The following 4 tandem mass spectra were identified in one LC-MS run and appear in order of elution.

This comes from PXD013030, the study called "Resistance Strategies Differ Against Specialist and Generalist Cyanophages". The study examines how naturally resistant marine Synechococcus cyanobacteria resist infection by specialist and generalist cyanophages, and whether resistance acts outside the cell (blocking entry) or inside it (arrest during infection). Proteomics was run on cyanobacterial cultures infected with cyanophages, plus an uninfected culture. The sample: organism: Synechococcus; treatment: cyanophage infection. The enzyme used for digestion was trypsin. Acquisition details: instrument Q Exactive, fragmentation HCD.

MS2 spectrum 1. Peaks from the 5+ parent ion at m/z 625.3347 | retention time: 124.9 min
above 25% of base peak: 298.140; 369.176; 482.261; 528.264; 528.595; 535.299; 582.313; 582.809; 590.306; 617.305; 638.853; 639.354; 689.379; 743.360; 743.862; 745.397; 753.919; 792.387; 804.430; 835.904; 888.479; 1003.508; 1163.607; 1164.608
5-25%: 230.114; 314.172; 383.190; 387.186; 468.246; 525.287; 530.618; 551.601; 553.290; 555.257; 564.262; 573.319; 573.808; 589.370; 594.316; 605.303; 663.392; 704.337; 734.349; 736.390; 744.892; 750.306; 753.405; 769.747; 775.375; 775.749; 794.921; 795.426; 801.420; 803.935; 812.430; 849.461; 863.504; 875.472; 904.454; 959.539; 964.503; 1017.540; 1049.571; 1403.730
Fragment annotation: 314.172 (b3), 383.190 (b4-H2O), 387.186 (int ESVA), 482.261 (b5-H2O), 525.287 (y10++), 535.299 (y5), 553.290 (b6-H2O), 573.808 (y11-NH3++), 582.313 (y11++), 605.303 (int PSHSPV), 638.853 (y12++), 639.354 (y18+++), 663.392 (y6), 689.379 (y13++), 744.892 (y14-NH3++), 745.397 (y14-NH3++ isotope), 753.405 (y14++), 794.921 (y15-H2O++), 795.426 (y15-NH3++), 803.935 (y15++), 804.430 (y15++ isotope), 863.504 (y8), 1049.571 (y10), 1163.607 (y11), 1164.608 (y11 isotope), 1403.730 (b14)
Putative IDs: {"AIESVAVEPSHSPVITQTINGETVKPGPHK": "90%"}
Molecular formula: C137H224N38O45
Error: -1.2 ppm
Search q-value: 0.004

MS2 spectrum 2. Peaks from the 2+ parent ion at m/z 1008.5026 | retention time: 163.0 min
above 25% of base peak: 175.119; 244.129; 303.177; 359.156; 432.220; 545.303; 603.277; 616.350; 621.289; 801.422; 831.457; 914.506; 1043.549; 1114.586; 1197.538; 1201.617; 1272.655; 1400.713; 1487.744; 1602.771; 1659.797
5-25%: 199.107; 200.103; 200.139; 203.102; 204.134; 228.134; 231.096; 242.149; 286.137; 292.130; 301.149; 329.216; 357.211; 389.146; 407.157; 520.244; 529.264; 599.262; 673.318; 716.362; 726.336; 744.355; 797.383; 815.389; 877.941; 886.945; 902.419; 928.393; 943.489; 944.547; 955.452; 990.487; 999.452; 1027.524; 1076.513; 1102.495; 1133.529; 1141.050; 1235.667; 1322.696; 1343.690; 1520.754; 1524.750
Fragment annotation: 175.119 (y1), 200.103 (int QA), 244.129 (b3), 286.137 (int IGD), 301.149 (int AASA), 303.177 (y2), 329.216 (a4), 357.211 (b4), 359.156 (int ASAE), 432.220 (y3), 529.264 (b6), 545.303 (y4), 673.318 (b8), 716.362 (a9), 726.336 (b9-H2O), 744.355 (b9), 797.383 (b10-H2O), 801.422 (y7), 815.389 (b10), 877.941 (y18-H2O++), 886.945 (y18++), 902.419 (b11), 914.506 (y8), 955.452 (b12-H2O), 1043.549 (y9), 1102.495 (b13), 1114.586 (y10), 1201.617 (y11), 1272.655 (y12), 1343.690 (y13), 1400.713 (y14), 1487.744 (y15), 1602.771 (y16), 1659.797 (y17)
Putative IDs: {"SGVIGDSGAASAELGQALEQR": "99%"}
Molecular formula: C82H138N26O33
Error: -0.7 ppm
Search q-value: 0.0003

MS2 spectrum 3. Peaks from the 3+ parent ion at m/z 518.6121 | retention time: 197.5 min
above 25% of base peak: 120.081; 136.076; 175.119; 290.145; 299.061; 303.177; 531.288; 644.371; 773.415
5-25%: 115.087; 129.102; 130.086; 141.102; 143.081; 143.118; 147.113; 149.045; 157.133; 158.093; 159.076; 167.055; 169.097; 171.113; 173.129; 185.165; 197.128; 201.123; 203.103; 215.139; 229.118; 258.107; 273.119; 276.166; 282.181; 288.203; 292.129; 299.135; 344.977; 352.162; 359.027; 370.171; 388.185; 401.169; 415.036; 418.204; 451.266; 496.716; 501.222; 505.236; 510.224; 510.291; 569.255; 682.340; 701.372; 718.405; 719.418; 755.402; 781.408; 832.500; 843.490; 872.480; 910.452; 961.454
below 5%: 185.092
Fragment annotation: 115.087 (a2), 143.081 (b2), 158.093 (y1-NH3), 175.119 (y1), 282.181 (int PAL), 303.177 (y2), 401.169 (b4), 418.204 (y3), 510.291 (int PALVE), 531.288 (y4), 569.255 (b6), 644.371 (y5), 682.340 (b7), 755.402 (y6-H2O), 773.415 (y6), 781.408 (b8), 872.480 (y7), 910.452 (b9)
Putative IDs: {"AAEEPALVELLDQR": "99%"}
Molecular formula: C67H112N18O24
Error: +3.1 ppm
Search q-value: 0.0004

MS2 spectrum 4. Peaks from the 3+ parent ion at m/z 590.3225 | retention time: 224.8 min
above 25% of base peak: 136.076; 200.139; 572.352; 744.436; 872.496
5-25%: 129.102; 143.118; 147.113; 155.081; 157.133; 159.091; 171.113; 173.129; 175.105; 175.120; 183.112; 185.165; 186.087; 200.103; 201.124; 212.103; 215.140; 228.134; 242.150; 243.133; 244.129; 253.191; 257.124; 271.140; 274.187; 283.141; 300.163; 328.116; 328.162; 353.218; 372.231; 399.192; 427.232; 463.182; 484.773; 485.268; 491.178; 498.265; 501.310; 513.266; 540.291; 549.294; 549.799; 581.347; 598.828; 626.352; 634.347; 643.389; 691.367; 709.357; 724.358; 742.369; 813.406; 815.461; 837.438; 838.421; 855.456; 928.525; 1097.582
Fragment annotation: 175.105 (y2), 200.103 (b2), 228.134 (y3-H2O), 271.140 (b3), 485.268 (b5), 724.358 (b7-H2O), 742.369 (b7), 837.438 (b8-H2O), 838.421 (b8-NH3), 855.456 (b8), 1097.582 (b10)
Putative IDs: {"QAAITQEILEVAGGAAAVG": "90%"}
Molecular formula: C76H129N21O27
Error: +5.1 ppm
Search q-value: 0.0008